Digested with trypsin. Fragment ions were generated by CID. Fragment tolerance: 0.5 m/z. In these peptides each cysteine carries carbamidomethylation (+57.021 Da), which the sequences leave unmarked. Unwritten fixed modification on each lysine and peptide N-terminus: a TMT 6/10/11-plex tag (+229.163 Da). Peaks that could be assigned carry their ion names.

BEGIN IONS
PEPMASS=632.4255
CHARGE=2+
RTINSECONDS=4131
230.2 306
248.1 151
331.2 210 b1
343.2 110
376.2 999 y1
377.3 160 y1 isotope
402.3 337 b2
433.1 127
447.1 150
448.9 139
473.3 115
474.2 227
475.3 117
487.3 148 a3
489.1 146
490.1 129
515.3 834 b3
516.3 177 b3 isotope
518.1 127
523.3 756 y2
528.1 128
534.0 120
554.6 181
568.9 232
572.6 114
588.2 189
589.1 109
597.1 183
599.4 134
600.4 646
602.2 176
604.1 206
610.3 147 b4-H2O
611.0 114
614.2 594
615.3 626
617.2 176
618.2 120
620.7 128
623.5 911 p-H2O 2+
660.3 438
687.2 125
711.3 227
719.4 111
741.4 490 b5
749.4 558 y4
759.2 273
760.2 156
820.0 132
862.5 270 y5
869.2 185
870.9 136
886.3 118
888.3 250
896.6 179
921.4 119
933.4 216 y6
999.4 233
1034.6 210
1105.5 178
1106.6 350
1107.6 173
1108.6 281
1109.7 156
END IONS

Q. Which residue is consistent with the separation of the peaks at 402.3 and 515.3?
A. Between the peaks lies a gap of 113.0, matching leucine or isoleucine (L/I), for which the residue mass is 113.1.

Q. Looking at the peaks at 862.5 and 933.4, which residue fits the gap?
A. Peak-to-peak difference 70.9; matches alanine (A), residue mass 71.0.

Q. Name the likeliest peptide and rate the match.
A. TALLIFK, 0.90

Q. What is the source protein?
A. Two pore channel protein 1 (TPCN1, Q9ULQ1), residues 426 to 432.